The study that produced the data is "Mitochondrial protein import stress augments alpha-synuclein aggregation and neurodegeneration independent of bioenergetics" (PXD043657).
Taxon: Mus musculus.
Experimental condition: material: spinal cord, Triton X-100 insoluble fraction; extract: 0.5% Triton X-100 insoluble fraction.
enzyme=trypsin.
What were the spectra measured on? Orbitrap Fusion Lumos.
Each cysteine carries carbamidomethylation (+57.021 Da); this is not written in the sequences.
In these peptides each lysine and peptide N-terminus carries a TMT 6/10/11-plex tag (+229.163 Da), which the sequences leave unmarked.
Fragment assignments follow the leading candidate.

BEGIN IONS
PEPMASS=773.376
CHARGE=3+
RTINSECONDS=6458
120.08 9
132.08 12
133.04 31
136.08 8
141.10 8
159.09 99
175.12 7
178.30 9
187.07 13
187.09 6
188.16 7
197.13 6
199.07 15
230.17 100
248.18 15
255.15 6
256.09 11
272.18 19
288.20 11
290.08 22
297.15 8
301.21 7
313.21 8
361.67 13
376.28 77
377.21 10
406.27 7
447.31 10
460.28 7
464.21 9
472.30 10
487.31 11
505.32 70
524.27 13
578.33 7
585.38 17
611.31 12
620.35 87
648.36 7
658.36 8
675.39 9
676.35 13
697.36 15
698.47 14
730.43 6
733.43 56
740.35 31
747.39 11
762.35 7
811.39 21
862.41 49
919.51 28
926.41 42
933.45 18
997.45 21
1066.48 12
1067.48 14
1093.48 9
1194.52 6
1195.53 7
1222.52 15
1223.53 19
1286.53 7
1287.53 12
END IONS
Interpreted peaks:
* 376.28 = y1 +K
* 505.32 = y2 +E
* 620.35 = y3 +D
* 733.43 = y4 +I
* 919.51 = y5 +W
* 377.21 = b1 +M(ox)
* 524.27 = b2 +F
* 611.31 = b3 +S
* 740.35 = b4 +E
* 811.39 = b5 +A
* 926.41 = b6 +D
* 997.45 = b7 +A
* 1286.53 = b9 +CE
* 487.31 = y2-18
* 460.28 = b2-64
* 676.35 = b4-64
* 747.39 = b5-64
* 862.41 = b6-64
* 933.45 = b7-64
* 1093.48 = b8-64
* 1222.52 = b9-64
* 187.07 = internal AD
* 290.08 = internal CE
* 120.08 = F immonium
* 133.04 = C(cam) immonium
* 159.09 = W immonium
* 230.17 = intact tag
* 1223.53 = b9-64 iso1
Possible sequences: {"M(ox)FSEADACELWIDEK": "99%"}
Modified residues: oxidation on M1
Elemental formula: C96[13C]8H158N20[15N]2O33S2
Monoisotopic mass: 2317.1012 Da
Intensity explained: 72%
Backbone bonds with an ion: 13 of 14
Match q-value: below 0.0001
Protein: Spectrin beta chain, non-erythrocytic 1 (Sptbn1, Q62261)